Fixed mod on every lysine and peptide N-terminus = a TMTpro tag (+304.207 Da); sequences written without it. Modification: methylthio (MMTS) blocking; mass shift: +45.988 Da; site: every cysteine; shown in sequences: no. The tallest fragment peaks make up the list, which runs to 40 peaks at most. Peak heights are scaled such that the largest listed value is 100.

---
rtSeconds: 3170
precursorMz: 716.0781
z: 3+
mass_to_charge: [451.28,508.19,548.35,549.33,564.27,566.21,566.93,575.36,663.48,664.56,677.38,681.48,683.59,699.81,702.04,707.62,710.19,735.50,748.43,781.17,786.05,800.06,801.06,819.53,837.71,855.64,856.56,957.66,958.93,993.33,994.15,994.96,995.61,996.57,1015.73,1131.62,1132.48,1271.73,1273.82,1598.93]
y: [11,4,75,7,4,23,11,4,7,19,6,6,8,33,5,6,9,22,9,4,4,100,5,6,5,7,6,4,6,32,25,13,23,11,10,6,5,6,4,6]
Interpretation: MLREPAEPVAAEPK
Certainty: firm
Modified residues: only the fixed ones; Chemical formula: C83[13C]14H162N20[15N]4O27S; Share of listed intensity explained: 63%; Bond coverage: 7 of 13; Protein: PDZ and LIM domain protein 4 (PDLIM4, P50479); Organism: Homo sapiens
Assignments: b12 2+ at 800.06; y2 at 548.35; b10 2+ at 699.81; b7 2+ at 566.21; b11 2+ at 735.50; b9 2+ at 664.56; y1 at 451.28; y7 at 1015.73; parent-H2O 3+ at 710.19; y4 at 748.43; b2 at 549.33; b7 at 1131.62; y5 at 819.53; y3 at 677.38; b12 at 1598.93; b7 iso1 at 1132.48; y7 2+ at 508.19

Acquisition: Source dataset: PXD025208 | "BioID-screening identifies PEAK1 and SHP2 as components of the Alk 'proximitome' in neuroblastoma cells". The material is from Homo sapiens. The sample: strain: neuroblastoma cell line expressing inducible ALK-BirA*; material: cells; extract: streptavidin pull-down of biotinylated proteins. Proteins were cut into peptides with trypsin. For these measurements the instrument was Orbitrap Fusion Lumos and fragmentation was done by CID. Expect fragment mass errors of up to 0.5 m/z.